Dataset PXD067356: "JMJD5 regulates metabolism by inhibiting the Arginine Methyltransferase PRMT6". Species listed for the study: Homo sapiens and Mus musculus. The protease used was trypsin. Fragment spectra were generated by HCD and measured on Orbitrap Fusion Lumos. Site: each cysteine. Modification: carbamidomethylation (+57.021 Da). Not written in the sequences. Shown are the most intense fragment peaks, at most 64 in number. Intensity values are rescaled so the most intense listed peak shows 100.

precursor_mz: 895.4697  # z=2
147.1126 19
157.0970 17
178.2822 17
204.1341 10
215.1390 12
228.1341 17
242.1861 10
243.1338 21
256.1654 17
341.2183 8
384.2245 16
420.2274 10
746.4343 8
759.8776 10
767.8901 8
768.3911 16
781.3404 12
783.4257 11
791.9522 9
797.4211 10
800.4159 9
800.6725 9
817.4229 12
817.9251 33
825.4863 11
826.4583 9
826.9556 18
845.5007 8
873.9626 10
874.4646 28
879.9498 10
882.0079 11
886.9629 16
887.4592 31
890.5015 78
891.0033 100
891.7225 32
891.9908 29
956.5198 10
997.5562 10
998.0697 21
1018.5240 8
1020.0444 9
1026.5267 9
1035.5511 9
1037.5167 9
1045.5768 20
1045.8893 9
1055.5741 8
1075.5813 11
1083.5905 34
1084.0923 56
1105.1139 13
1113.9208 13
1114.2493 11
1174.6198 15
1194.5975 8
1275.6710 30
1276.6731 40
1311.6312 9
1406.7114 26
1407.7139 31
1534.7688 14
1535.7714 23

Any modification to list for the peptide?
Yes, carbamylation on the N-terminus.

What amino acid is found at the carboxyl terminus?
Residue: lysine (K).

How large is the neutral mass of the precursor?
Evaluating 2 × (m/z − 1.00728) gives 1788.925 Da.

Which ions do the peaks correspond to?
147.1126  y1 +K
420.2274  y3 +CI
746.4343  y6 +RGL
845.5007  y7 +V
1045.5768  y9 +AE
1174.6198  y10 +E
1275.6710  y11 +T
1406.7114  y12 +M
1534.7688  y13 +Q
767.8901  y13++
817.4229  y14++ +V
157.0970  b1 +[+43.0058]-I
256.1654  b2 +V
384.2245  b3 +Q
242.1861  y2-H2O
886.9629  precursor-NH3++
887.4592  precursor-NH3++ iso1
1276.6731  y11 iso1
1407.7139  y12 iso1
1535.7714  y13 iso1

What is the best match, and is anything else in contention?
[+43.0058]-IVQMTEAEVRGLCIK
Assignment confidence: highly likely, 85%